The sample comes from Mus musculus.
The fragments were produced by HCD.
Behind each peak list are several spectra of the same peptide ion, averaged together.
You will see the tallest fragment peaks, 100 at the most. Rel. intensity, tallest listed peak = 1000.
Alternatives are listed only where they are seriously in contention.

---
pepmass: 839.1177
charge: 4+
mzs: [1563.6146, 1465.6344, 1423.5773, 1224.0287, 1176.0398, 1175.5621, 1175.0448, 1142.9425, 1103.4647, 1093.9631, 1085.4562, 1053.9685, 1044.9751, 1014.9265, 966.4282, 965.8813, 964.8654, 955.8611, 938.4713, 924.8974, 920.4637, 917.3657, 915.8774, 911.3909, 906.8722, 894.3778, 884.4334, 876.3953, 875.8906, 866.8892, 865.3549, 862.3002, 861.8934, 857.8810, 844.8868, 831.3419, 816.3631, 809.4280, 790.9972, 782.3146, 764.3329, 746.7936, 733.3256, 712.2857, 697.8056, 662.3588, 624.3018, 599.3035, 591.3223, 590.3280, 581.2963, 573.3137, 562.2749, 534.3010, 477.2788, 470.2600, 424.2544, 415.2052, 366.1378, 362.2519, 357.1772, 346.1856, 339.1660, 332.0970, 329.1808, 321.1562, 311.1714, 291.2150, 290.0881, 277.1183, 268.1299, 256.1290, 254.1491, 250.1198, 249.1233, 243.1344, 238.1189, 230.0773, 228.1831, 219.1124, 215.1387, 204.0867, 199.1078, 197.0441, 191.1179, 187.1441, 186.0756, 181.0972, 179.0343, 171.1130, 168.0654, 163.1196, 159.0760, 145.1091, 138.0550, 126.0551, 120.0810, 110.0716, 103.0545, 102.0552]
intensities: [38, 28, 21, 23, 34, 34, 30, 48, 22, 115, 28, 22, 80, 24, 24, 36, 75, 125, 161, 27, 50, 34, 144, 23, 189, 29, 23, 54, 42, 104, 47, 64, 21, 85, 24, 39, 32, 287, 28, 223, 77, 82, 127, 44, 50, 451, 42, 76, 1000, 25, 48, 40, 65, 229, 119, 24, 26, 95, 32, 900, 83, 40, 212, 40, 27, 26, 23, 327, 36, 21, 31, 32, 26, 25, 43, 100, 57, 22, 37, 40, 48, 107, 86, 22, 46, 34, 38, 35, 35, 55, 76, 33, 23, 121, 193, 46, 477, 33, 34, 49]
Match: (itraq4)-SNS(ph)FSDEREFS(ph)APSTPTGTLEFAGGDAK(itraq4)
Estimated probability: 0.80
Also possible: (itraq4)-SNSFS(ph)DEREFS(ph)APSTPTGTLEFAGGDAK(itraq4), 0.10; (itraq4)-S(ph)NSFSDEREFS(ph)APSTPTGTLEFAGGDAK(itraq4), 0.05
Marked peaks (best match): {"102.0552": "Imm-E", "120.0810": "Imm-F", "145.1091": "whole tag", "159.0760": "int(TG)", "171.1130": "int(TP-28)", "181.0972": "int(TP-18)", "187.1441": "int(TL-28)", "191.1179": "int(FA-28)", "199.1078": "int(TP)", "215.1387": "int(TL)", "219.1124": "int(FA)", "230.0773": "int(GGD)", "238.1189": "int(APS-18)", "243.1344": "int(LE)", "249.1233": "int(EF-28)", "256.1290": "int(APS)", "277.1183": "int(EF)", "291.2150": "y1", "346.1856": "b2", "357.1772": "int(APST)", "362.2519": "y2", "415.2052": "b3-98", "470.2600": "int(PTGTL)", "477.2788": "y3", "534.3010": "y4", "562.2749": "b4-98", "573.3137": "y5-18", "591.3223": "y5", "599.3035": "int(PTGTLE)", "662.3588": "y6", "712.2857": "b10^2", "746.7936": "b11-98^2", "764.3329": "b6-98", "782.3146": "b12-98^2", "809.4280": "y7", "920.4637": "y8-18", "938.4713": "y8", "964.8654": "b15-18^2", "1142.9425": "b19-18^2", "1224.0287": "b21-98^2", "1423.5773": "b10", "1563.6146": "b12-98"}